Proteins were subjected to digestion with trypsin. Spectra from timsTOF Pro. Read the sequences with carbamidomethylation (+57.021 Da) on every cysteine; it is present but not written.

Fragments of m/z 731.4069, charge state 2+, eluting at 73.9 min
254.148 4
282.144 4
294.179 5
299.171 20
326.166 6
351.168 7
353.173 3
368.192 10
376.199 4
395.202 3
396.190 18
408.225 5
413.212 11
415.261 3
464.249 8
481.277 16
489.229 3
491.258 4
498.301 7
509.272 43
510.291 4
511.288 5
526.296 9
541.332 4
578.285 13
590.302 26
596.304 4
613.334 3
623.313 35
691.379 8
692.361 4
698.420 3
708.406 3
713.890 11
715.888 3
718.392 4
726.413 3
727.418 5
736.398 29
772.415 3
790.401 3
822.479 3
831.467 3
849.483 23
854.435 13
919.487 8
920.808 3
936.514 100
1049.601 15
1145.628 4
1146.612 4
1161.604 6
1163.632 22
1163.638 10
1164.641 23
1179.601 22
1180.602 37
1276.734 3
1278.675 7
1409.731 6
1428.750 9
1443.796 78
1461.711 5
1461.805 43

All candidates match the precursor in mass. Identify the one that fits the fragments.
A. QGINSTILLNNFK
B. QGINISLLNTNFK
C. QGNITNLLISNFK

B fits best.

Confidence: 99%
Fragment matches: 282.144 b3-NH3; 294.179 y2; 299.171 b3; 395.202 b4-H2O; 396.190 b4-NH3; 408.225 y3; 413.212 b4; 491.258 y4-H2O; 498.301 a5; 509.272 y4; 526.296 b5; 596.304 b6-NH3; 613.334 b6; 623.313 y5; 698.420 a7; 708.406 b7-H2O; 718.392 y6-H2O; 726.413 b7; 736.398 y6; 822.479 b8-NH3; 831.467 y7-H2O; 849.483 y7; 919.487 y8-NH3; 936.514 y8; 1049.601 y9; 1145.628 y10-H2O; 1146.612 y10-NH3; 1163.638 y10; 1276.734 y11; 1461.805 p